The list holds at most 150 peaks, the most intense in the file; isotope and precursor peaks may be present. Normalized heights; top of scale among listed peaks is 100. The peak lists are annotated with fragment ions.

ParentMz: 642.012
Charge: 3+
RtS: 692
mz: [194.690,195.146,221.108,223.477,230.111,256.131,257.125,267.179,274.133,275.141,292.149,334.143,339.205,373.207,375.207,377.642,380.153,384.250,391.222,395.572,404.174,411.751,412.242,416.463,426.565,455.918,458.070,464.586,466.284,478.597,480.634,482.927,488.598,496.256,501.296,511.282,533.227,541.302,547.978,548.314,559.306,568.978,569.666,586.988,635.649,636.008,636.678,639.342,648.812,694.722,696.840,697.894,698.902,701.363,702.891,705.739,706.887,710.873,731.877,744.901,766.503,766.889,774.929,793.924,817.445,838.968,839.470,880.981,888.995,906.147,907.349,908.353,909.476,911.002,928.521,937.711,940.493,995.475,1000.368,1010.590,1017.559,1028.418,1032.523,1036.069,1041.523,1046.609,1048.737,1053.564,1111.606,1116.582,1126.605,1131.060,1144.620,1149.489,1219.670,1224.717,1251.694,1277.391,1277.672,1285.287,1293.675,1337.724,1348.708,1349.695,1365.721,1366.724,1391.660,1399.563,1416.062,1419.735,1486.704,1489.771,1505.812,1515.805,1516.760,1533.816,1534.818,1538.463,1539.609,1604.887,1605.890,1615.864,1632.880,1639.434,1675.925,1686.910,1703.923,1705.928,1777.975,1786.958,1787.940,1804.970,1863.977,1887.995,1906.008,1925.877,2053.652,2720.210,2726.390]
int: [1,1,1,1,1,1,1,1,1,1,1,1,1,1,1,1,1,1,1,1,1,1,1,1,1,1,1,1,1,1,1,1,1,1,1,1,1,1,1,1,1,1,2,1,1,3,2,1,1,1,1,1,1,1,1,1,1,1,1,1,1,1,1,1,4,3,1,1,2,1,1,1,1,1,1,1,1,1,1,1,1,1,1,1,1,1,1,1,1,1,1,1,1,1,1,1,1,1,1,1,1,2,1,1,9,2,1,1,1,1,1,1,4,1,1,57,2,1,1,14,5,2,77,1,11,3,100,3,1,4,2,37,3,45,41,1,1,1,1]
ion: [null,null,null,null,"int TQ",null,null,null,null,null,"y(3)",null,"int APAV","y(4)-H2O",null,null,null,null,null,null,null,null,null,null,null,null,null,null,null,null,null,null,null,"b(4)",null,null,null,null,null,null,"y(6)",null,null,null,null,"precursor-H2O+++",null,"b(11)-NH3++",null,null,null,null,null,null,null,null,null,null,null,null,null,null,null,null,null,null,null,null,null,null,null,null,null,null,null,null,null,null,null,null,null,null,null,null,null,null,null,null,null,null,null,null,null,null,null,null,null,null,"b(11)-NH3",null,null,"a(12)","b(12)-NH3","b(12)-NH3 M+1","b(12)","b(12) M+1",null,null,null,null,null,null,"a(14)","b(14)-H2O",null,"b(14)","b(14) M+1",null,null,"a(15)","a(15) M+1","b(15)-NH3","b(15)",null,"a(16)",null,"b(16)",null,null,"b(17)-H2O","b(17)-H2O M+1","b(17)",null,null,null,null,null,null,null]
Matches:
1) THTRVSVQRTQAPAVATT - probable
Modified residues: none
Formula: C80H138N28O27
Matched intensity: 71%
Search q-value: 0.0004
From protein: Small ribosomal subunit protein uS5 (RPS2, P15880)
Position in protein: 276-293
Organism: Homo sapiens
Measured neutral mass: 1923.014 Da

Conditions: Origin (species): Homo sapiens. The peptides were analyzed without enzymatic digestion. The experiment used Bruker Daltonics timsTOF series as its mass spectrometer.